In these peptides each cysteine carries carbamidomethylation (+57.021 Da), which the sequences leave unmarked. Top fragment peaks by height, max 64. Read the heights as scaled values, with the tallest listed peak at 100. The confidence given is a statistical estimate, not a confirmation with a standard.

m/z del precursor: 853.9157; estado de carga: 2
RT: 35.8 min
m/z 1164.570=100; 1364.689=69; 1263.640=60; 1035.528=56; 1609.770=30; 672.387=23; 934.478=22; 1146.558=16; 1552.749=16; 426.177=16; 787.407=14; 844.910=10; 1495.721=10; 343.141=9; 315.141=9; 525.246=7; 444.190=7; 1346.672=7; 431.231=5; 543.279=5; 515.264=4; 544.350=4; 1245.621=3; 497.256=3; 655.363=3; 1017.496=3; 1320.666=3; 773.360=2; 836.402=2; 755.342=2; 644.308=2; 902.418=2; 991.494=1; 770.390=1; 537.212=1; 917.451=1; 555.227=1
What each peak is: 431.231 (y3 +QQR); 672.387 (y5 +QL); 787.407 (y6 +D); 934.478 (y7 +F); 1035.528 (y8 +T); 1164.570 (y9 +E); 1263.640 (y10 +V); 1364.689 (y11 +T); 1495.721 (y12 +M); 1552.749 (y13 +G); 1609.770 (y14 +G); 343.141 (b4); 444.190 (b5 +T); 773.360 (b8 +VET); 655.363 (y5-NH3); 770.390 (y6-NH3); 917.451 (y7-NH3); 1146.558 (y9-H2O); 1245.621 (y10-H2O); 1346.672 (y11-H2O); 426.177 (b5-H2O); 525.246 (b6-H2O); 755.342 (b8-H2O); 902.418 (b9-H2O); 844.910 (parent-H2O^2+)
Possible peptides:
* PGGMTVETFDQLQQR - near certain
Chemical formula: C72H115N21O25S
Calculated monoisotopic mass: 1705.8094 Da
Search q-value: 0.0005
From protein: Large ribosomal subunit protein uL13c (RPL13, Q9SYL9)
Organism: Arabidopsis thaliana
Measured neutral mass: 1705.817 Da

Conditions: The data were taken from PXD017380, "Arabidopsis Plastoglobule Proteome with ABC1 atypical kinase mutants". The specimen is from Arabidopsis thaliana. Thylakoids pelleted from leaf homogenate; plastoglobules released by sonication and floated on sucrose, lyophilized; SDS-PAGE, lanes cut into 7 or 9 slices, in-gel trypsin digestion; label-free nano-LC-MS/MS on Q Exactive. Experimental condition: strain: Col-0; time: 2.5 weeks growth; medium: soil, 16 hour photoperiod. Digestion: trypsin. The peptides were measured on Q Exactive.